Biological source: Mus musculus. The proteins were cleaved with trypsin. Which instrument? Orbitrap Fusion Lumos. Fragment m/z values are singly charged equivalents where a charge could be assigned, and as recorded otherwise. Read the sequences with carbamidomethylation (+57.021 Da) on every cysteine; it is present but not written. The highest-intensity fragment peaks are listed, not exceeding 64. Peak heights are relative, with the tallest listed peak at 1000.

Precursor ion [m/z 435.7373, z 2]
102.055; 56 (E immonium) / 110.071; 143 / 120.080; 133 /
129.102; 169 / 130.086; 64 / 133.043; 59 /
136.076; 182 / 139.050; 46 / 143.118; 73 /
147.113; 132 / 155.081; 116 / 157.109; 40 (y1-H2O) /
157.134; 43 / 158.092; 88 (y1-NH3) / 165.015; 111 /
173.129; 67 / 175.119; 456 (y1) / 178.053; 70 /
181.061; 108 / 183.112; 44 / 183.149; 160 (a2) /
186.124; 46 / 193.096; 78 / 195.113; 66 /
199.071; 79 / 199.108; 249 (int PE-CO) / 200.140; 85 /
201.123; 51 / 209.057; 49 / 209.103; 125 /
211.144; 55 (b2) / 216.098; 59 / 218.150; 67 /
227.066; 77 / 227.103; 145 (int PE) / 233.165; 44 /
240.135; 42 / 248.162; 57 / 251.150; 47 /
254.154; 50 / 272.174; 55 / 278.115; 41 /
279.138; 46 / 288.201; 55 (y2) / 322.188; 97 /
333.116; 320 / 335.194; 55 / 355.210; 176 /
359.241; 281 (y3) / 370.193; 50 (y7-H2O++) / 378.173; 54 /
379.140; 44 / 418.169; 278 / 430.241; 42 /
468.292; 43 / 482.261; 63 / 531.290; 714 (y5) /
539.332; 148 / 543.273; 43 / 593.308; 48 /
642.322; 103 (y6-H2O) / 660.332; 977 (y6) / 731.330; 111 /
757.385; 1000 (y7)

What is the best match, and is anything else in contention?
LPEGDALR (confidence 0.99)

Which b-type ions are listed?
b2.

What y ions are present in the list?
y1, y2, y3, y5, y6 and y7.